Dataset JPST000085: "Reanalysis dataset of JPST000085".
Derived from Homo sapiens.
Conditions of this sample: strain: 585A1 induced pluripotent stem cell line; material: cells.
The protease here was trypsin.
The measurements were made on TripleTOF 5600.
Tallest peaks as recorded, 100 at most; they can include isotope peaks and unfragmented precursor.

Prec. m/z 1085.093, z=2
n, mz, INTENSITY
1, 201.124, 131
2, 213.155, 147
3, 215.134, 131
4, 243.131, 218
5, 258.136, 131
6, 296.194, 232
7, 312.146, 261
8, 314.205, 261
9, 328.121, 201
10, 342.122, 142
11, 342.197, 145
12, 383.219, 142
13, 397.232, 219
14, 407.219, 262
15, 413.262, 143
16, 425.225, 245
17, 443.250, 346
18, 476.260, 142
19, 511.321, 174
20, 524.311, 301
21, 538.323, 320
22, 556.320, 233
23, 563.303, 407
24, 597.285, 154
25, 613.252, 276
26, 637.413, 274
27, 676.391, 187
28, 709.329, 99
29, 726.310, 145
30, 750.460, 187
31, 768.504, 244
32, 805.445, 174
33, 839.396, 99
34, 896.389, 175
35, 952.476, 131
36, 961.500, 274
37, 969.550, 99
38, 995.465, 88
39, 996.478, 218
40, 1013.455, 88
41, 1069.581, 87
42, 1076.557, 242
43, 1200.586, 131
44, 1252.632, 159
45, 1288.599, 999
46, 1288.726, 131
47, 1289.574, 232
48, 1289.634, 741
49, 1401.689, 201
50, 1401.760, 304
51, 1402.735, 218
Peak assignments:
563.303 y5
676.391 y6 +L
805.445 y7 +E
1076.557 y10 +DGV
1401.689 y13 +LPD
243.131 b2 +EL
443.250 b4 +SL
538.323 b5-H2O
Top hit: ELSLLVLLPDDGVELSTVEK
Confidence: fairly high, 90%
Competing matches: n/a
Elemental formula: C97H165N21O34
Calculated mass: 2168.1828 Da
Intensity explained: 19%
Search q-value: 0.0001
Protein match: Serpin B9 (SERPINB9, P50453)
Location: 225-244
Protein's organism: Homo sapiens